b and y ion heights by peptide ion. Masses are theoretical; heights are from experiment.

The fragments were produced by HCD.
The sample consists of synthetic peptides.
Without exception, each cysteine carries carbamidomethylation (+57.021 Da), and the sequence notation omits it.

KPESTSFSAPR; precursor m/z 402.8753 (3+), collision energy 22
430.241; 1.00 y4+
630.309; 0.46 b6+
343.209; 0.24 y3+
272.172; 0.24 y2+
577.309; 0.18 y5+
289.158; 0.15 y5++
543.277; 0.10 b5+
777.378; 0.10 b7+
215.624; 0.07 y4++
175.119; 0.03 y1+
432.709; 0.03 b8++
664.341; 0.02 y6+
442.230; 0.02 b4+
226.155; 0.02 b2+
136.589; 0.01 y2++
864.410; 0.01 b8+
355.198; 0.01 b3+
172.108; 0.01 y3++
332.674; 0.01 y6++
315.658; 0.01 b6++
389.193; 0.01 b7++
539.762; 0.01 y10++
852.421; 0.01 y8+

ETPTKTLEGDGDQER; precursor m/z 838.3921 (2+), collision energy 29
723.347; 1.00 y13++
1119.491; 0.83 y10+
776.317; 0.57 y7+
1018.444; 0.47 y9+
604.269; 0.46 y5+
905.360; 0.43 y8+
432.220; 0.34 y3+
175.119; 0.28 y1+
304.162; 0.26 y2+
624.297; 0.24 y11++
1247.586; 0.15 y11+
773.871; 0.15 y14++
686.815; 0.13 b13++
1445.687; 0.09 y13+
1348.634; 0.08 y12+
674.821; 0.07 y12++
1372.623; 0.07 b13+
719.295; 0.06 y6+
231.098; 0.06 b2+
658.341; 0.05 b6+
1244.564; 0.04 b12+
751.336; 0.02 b14++
771.425; 0.02 b7+
1072.516; 0.02 b10+
557.293; 0.01 b5+
900.467; 0.01 b8+

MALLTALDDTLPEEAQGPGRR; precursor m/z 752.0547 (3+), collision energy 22
913.456; 1.00 y17++
862.932; 0.49 y16++
827.413; 0.38 y15++
316.169; 0.37 b3+
969.998; 0.37 y18++
770.871; 0.27 y14++
203.085; 0.20 b2+
1026.540; 0.15 y19++
429.253; 0.12 b4+
713.358; 0.08 y13++
601.338; 0.06 b6+
530.301; 0.06 b5+
1062.058; 0.05 y20++
655.844; 0.04 y12++
548.778; 0.03 y10++
714.422; 0.02 b7+
605.320; 0.01 y11++
829.449; 0.01 b8+
741.411; 0.01 y7+
175.119; 0.01 y1+
371.209; 0.01 y7++
870.454; 0.01 y8+
944.476; 0.01 b9+
1045.523; 0.01 b10+
435.731; 0.01 y8++
1158.608; 0.01 b11+

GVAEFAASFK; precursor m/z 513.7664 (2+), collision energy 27
870.436; 1.00 y8+
670.356; 0.57 y6+
157.097; 0.42 b2+
799.398; 0.34 y7+
523.287; 0.26 y5+
228.134; 0.19 b3+
452.250; 0.12 y4+
381.213; 0.09 y3+
435.721; 0.09 y8++
147.113; 0.08 y1+
357.177; 0.06 b4+
485.256; 0.04 y9++
294.181; 0.04 y2+
335.682; 0.03 y6++

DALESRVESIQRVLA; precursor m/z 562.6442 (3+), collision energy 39
693.889; 1.00 y12++
629.367; 0.75 y11++
750.431; 0.74 y13++
187.071; 0.24 b2+
586.367; 0.17 y5+
786.483; 0.16 y7+
915.526; 0.08 y8+
1014.594; 0.06 y9+
692.863; 0.05 b12++
203.139; 0.05 y2+
699.451; 0.05 y6+
585.851; 0.05 y10++
300.155; 0.04 b3+
458.309; 0.04 y4+
785.949; 0.03 y14++
672.331; 0.03 b6+
987.474; 0.02 b9+
900.442; 0.02 b8+
771.400; 0.01 b7+
429.198; 0.01 b4+